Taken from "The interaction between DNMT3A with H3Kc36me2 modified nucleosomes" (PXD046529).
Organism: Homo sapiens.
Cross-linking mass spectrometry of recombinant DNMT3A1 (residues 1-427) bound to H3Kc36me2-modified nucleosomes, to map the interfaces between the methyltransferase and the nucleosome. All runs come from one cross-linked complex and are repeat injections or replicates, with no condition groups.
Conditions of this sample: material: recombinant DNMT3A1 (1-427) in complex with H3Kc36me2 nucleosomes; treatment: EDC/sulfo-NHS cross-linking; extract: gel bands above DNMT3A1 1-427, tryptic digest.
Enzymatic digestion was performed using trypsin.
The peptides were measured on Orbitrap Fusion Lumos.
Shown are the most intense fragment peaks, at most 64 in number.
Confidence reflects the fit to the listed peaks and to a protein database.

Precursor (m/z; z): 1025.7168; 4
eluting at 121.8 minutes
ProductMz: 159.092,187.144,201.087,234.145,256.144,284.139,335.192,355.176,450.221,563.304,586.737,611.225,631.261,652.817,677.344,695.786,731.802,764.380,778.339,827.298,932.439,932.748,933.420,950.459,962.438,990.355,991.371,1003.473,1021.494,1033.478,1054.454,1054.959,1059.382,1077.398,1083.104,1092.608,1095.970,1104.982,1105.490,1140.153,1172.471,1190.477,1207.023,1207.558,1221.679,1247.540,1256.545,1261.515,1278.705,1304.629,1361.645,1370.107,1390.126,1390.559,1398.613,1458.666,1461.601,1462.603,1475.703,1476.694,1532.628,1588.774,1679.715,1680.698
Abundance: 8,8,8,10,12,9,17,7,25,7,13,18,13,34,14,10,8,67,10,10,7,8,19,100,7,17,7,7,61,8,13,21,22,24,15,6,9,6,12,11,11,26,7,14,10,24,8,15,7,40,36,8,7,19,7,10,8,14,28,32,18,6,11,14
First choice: none found